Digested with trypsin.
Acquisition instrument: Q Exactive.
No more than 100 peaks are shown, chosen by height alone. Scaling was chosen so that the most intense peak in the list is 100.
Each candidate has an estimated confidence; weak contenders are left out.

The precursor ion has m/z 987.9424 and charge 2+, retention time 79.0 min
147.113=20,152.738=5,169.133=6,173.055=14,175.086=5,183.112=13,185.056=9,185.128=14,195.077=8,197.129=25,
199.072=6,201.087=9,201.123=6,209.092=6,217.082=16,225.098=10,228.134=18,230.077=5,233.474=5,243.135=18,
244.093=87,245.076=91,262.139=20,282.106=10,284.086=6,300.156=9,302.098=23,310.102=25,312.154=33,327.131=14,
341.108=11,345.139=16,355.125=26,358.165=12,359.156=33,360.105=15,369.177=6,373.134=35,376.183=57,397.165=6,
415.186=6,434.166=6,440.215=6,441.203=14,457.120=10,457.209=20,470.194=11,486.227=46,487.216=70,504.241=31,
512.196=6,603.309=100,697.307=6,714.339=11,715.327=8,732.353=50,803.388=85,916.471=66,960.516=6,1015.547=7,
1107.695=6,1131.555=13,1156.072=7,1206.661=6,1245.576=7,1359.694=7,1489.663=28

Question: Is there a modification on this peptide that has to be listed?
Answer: No reportable modification.

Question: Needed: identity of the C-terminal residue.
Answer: Residue: lysine (K).

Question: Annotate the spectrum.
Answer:
y(1)	147.11
y(2)	262.14
y(3)	376.18
y(4)	504.24
y(5)	603.31
y(6)	732.35
y(7)	803.39
y(8)	916.47
y(9)	1015.55
y(13)	1489.66
b(3)	244.09
b(4)	373.13
y(3)-NH3	359.16
y(4)-H2O	486.23
y(4)-NH3	487.22
y(6)-H2O	714.34
y(6)-NH3	715.33
b(4)-H2O	355.13
a(4)	345.14
internal-GD	173.06
internal-LA	185.13
internal-AE	201.09
internal-DE-CO	217.08
internal-VQ	228.13
internal-ND	230.08
internal-EI	243.14
internal-DE	245.08
internal-GDE-H2O	284.09
internal-AEV	300.16
internal-GDE	302.10
internal-DED	360.11

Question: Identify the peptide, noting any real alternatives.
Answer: AGDEIDEDDVLAEVQNDK (99%)

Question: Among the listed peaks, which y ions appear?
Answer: y1, y2, y3, y4, y5, y6, y7, y8, y9 and y13.

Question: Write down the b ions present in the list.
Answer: b3 and b4.